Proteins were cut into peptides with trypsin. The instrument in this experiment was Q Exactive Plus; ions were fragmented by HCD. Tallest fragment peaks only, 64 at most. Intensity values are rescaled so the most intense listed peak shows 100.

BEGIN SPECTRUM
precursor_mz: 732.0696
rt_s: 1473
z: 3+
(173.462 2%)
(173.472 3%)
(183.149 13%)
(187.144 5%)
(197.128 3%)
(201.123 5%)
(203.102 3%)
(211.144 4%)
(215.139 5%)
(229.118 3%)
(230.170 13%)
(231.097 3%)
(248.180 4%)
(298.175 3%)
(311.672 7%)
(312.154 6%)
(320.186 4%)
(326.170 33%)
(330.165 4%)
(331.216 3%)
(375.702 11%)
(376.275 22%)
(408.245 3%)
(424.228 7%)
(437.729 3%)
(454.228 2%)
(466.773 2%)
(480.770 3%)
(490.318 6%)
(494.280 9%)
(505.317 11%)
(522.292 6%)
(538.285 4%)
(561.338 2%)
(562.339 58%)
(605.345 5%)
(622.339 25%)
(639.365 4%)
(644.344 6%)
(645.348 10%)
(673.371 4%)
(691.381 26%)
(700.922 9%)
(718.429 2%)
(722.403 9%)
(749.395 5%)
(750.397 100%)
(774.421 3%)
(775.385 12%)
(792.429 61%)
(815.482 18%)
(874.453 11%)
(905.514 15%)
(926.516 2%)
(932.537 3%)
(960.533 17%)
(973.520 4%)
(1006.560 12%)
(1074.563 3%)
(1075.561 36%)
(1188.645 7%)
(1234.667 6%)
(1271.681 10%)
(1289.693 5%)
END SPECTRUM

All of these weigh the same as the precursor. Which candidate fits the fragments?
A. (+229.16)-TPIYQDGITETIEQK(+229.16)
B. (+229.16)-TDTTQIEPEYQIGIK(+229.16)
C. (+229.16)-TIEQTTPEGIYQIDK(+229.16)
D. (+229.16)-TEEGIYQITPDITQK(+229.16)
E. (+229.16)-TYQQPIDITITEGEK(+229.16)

Option E.

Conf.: 99%
Peak labels: internal PI-28 at 183.149, internal IT-28 at 187.144, internal IT-18 at 197.128, internal ID-28 at 201.123, internal TE-28 at 203.102, internal PI at 211.144, internal IT at 215.139, internal ID at 229.118, cleaved tag at 230.170, internal TE at 231.097, internal DIT-18 at 312.154, internal PID at 326.170, internal DIT at 330.165, b1 at 331.216, y1 at 376.275, internal QPID at 454.228, b2 at 494.280, y2 at 505.317, y3 at 562.339, b3 at 622.339, y4-18 at 673.371, y4 at 691.381, a4 at 722.403, b4 at 750.397, y5-18 at 774.421, y5 at 792.429, y6 at 905.514, a6 at 932.537, b6 at 960.533, y7 at 1006.560, b7 at 1075.561, b8 at 1188.645, y9 at 1234.667, b9-18 at 1271.681, b9 at 1289.693